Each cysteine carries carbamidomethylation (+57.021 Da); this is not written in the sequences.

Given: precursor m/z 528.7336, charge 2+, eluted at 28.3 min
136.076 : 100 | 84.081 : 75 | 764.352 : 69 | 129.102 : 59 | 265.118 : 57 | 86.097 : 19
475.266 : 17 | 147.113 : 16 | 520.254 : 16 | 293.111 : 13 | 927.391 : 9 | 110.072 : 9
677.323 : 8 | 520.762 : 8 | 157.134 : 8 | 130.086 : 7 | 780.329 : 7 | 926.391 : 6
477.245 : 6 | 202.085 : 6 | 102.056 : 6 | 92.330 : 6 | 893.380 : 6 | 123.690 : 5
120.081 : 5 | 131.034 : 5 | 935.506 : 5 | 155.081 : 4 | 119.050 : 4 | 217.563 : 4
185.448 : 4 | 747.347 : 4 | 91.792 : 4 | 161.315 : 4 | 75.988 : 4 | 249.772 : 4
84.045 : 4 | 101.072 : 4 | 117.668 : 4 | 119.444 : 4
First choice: YESSDVNSR, high, 95%
Formula: C42H65N13O19
Error: +0.6 ppm
Explained intensity: 46%
Backbone bonds with an ion: 4 of 8
Protein's organism: Mus musculus
Residues the ladder does not order: S4-D5, V6-R9
Peak labels: y4 at 475.266 | y6 at 677.323 | y7 at 764.352 | y8 at 893.380 | b2 at 293.111 | a2 at 265.118 | E-H2O immonium at 84.045 | E immonium at 102.056 | Y immonium at 136.076

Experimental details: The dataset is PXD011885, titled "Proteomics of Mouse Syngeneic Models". The specimen is from Mus musculus. Conditions of this sample: strain: LLCsr; tumor type: lung cancer; extract: membrane-enriched fraction. The peptides come from proteins digested with trypsin. Fragmentation by HCD; spectra measured on Q Exactive.